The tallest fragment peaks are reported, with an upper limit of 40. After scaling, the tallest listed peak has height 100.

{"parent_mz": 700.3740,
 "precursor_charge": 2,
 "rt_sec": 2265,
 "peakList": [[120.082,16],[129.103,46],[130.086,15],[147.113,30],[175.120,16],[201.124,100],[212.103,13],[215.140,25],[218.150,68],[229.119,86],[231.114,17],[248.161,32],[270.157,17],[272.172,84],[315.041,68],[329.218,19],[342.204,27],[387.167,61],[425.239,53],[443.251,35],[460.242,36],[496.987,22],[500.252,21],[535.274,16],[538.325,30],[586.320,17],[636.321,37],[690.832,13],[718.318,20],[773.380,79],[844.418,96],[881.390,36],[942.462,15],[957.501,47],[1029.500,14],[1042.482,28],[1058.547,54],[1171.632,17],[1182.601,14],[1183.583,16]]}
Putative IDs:
* DILTLAHTSTEAK: almost certain
PTMs: none | Chemical formula: C60H102N16O22 | Error: -1.4 ppm | Bonds covered: 9 of 12 | Organism: Homo sapiens | Observed mass: 1398.733 Da | Residues the ladder does not order: D1-I2, S9-E11
Annotated peaks: 147.113: y1, 218.150: y2, 535.274: y5, 636.321: y6, 773.380: y7, 844.418: y8, 957.501: y9, 1058.547: y10, 1171.632: y11, 586.320: y11²⁺, 229.119: b2, 342.204: b3, 443.251: b4, 1182.601: b11, 129.103: y1-H2O, 130.086: y1-NH3, 425.239: b4-H2O, 538.325: b5-H2O, 201.124: a2, 215.140: internal LT

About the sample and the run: Organism: Homo sapiens. The technique used to fragment the peptides was HCD.